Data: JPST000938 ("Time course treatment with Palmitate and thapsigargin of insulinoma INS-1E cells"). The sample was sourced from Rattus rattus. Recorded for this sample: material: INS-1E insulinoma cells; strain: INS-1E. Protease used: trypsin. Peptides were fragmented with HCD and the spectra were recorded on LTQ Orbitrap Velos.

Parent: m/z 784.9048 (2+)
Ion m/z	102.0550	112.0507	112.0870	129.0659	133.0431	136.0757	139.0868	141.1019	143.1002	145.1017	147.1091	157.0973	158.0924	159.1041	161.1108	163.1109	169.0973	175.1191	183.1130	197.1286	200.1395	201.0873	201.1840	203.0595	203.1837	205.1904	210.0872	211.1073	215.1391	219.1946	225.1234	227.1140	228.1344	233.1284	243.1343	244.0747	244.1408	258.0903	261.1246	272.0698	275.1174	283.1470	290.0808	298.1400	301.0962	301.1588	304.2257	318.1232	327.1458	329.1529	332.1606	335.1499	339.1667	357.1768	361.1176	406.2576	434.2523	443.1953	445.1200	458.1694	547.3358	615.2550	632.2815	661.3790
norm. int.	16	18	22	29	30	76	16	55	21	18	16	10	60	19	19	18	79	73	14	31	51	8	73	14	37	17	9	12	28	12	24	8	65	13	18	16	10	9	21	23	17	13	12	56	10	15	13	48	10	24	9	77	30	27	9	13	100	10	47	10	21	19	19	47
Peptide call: [iTRAQ8plex]-ELNIYPAEC[Carbamidomethyl]R
Probability correct: 99%
Lower-ranked matches: n/a
Modifications: an iTRAQ 8-plex tag on the N-terminus and carbamidomethylation on C9
Monoisotopic mass: 1567.7971 Da
Share of listed intensity explained: 40%
Backbone bonds with an ion: 6 of 9
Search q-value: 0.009
Source protein: DNA-directed RNA polymerase I subunit RPA2 (Polr1b, O54888)
Marked peaks: 434.2523 [b1], 335.1499 [y2], 136.0757 [imm. Y], 175.1191 [y1], 158.0924 [y1-NH3], 298.1400 [PAE internal], 318.1232 [y2-NH3], 661.3790 [b3], 133.0431 [imm. C(cam)], 112.0870 [imm. R-NH3], 547.3358 [b2], 632.2815 [y5], 615.2550 [y5-NH3], 102.0550 [imm. E], 406.2576 [a1], 458.1694 [PAEC[Carbamidomethyl] internal], 332.1606 [YPA internal], 361.1176 [AEC[Carbamidomethyl] internal]